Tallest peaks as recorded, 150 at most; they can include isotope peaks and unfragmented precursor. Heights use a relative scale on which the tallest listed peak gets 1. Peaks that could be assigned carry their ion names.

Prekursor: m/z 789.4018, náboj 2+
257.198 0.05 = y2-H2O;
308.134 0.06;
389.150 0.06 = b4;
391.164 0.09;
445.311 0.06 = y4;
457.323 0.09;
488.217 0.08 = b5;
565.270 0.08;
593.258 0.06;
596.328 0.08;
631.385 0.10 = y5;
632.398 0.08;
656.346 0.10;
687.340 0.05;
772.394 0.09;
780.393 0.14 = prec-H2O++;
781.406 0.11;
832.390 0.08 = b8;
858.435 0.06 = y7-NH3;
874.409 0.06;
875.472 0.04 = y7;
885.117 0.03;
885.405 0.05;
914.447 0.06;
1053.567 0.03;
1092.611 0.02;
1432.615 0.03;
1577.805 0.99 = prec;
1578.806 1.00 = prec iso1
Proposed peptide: GAEMVSKEDWGLKK
ID confidence: probable
Next best: -
Theoretical neutral mass: 1576.7919 Da; Precursor error: -1.8 ppm; Matched intensity: 70%; Bond coverage: 6 of 13; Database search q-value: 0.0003; From protein: Small ribosomal subunit protein bS6 (rpsF, A5FE77); Residues: 34-47; Organism: Flavobacterium johnsoniae; Neutral mass: 1576.789 Da; Residues whose order the peaks leave open: G1-M4, S6-K7, G11-K14

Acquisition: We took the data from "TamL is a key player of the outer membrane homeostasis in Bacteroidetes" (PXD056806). The sample under study is from Flavobacterium johnsoniae. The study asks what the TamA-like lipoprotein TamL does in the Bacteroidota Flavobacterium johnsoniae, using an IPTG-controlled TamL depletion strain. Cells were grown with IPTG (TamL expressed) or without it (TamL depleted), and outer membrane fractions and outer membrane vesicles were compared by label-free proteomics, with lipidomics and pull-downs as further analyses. Conditions of this sample: medium: CYE medium. Protease: trypsin. The experiment used timsTOF Pro as its mass spectrometer.